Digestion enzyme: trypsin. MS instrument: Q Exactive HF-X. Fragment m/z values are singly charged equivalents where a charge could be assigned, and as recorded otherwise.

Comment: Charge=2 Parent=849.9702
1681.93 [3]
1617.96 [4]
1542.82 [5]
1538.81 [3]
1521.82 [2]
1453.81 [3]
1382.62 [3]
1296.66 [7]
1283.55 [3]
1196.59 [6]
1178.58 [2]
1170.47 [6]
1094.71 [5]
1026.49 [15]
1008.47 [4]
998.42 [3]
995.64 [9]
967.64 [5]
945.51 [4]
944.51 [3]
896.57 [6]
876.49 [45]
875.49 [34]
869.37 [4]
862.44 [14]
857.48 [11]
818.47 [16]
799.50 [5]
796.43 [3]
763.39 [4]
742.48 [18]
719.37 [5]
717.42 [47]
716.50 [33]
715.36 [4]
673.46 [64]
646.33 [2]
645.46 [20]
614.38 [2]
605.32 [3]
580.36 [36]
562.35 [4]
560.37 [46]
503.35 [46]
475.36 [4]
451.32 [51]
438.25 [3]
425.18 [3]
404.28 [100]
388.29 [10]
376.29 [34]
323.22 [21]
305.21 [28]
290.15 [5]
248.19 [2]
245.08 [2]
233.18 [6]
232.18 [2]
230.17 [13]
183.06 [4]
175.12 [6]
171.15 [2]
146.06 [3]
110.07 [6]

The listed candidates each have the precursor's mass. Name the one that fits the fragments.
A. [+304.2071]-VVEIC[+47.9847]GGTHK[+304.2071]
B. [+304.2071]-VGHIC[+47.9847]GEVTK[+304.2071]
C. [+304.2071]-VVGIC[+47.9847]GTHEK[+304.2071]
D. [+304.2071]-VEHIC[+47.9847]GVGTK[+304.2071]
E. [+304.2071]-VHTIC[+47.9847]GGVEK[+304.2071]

C, peptide [+304.2071]-VVGIC[+47.9847]GTHEK[+304.2071].

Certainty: fairly confident, 90%
Peak labels: 110.07 -> immonium H | 305.21 -> whole tag | 376.29 -> a1+ | 404.28 -> b1+ | 425.18 -> int. GTHE | 438.25 -> y5++ | 451.32 -> y1+ | 475.36 -> a2+ | 503.35 -> b2+ | 560.37 -> b3+ | 562.35 -> y2-H2O+ | 580.36 -> y2+ | 645.46 -> a4+ | 673.46 -> b4+ | 717.42 -> y3+ | 818.47 -> y4+ | 857.48 -> y5-H2O+ | 875.49 -> y5+ | 1008.47 -> y6-H2O+ | 1026.49 -> y6+ | 1178.58 -> y8-H2O+ | 1196.59 -> y8+